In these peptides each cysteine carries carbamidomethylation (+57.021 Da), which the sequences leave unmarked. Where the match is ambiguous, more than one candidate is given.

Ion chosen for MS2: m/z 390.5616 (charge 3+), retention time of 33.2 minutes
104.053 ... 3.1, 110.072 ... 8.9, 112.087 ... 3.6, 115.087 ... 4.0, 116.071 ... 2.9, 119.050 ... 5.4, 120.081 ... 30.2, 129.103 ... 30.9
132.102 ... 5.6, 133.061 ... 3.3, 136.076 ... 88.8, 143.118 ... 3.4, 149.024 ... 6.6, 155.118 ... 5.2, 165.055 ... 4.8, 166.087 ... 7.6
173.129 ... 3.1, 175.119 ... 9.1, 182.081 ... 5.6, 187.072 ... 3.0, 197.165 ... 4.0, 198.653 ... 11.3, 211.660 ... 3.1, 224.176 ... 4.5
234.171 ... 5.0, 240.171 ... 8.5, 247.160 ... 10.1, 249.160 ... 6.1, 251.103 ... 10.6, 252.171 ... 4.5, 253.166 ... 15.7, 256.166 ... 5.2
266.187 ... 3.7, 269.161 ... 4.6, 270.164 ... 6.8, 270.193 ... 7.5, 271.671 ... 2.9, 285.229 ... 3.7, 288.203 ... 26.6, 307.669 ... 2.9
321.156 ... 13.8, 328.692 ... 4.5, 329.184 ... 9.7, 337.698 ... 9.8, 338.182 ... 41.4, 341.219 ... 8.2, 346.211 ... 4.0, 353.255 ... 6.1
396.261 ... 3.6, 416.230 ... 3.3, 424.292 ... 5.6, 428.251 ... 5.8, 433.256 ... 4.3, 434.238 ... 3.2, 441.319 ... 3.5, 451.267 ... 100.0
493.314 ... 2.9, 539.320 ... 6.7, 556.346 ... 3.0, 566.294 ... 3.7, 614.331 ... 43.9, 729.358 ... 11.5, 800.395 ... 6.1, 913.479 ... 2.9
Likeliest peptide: KKLADYLRY
Confidence: very high
Modifications: none
Elemental formula: C55H88N14O14
Theoretical neutral mass: 1168.6604 Da
Mass error: +2.2 ppm
Explained intensity: 60%
Neutral mass: 1168.663 Da
Order not fixed by the main ion series: none
Ion assignments:
112.087 → imm. R-NH3
129.103 → b2(2+)
136.076 → imm. Y
182.081 → y1
187.072 → internal AD
240.171 → b2-NH3
270.164 → b5-NH3(2+)
270.193 → internal LR
307.669 → y4(2+)
321.156 → y2-NH3
338.182 → y2
353.255 → b3-NH3
424.292 → b4-NH3
428.251 → internal KLAD
433.256 → y3-H2O
434.238 → y3-NH3
441.319 → b4
451.267 → y3
539.320 → b5-NH3
556.346 → b5
614.331 → y4
729.358 → y5
800.395 → y6
913.479 → y7

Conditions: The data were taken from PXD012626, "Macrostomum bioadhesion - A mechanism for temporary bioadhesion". The sample was sourced from Macrostomum lignano. Enzymatic digestion was performed using Lys-N. Which instrument and fragmentation? Q Exactive and HCD.